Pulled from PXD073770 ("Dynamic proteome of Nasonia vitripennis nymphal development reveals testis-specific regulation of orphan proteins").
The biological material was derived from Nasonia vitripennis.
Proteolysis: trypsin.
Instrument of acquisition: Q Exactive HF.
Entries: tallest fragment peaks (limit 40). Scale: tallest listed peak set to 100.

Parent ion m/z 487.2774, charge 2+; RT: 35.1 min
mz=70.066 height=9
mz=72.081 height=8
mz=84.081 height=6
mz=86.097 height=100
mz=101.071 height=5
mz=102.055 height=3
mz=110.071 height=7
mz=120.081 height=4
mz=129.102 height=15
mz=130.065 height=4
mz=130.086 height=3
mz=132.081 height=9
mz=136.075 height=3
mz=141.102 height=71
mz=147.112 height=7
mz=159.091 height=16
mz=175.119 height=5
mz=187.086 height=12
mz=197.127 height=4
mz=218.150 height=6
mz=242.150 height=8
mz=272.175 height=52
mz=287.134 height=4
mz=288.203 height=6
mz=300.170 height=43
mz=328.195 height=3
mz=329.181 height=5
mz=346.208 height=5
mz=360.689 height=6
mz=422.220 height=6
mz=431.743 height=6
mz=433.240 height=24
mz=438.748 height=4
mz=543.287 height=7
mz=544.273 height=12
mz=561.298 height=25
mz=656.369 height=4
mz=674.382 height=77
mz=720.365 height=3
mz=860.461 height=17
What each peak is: y1 +K = 147.112 | y2 +A = 218.150 | y3 +Q = 346.208 | y4 +S = 433.240 | y5 +Q = 561.298 | y6 +I = 674.382 | y7 +W = 860.461 | b2 +IW = 300.170 | y1-H2O = 129.102 | y1-NH3 = 130.086 | y3-H2O = 328.195 | y3-NH3 = 329.181 | y5-H2O = 543.287 | y5-NH3 = 544.273 | y6-H2O = 656.369 | y7-NH3²⁺ = 422.220 | a2 = 272.175 | int. IQ = 242.150 | int. SQA = 287.134 | imm(K-NH3) = 84.081 | imm(L/I) = 86.097 | imm(Q) = 101.071 | imm(W) = 159.091
Match: IWIQSQAK 99%
PTMs: none | Share of listed intensity explained: 73% | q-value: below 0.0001 | From protein: Calnexin (100124226, A0A7M7QIR3) | Neutral mass: 972.540 Da | Stretches of unproven order: none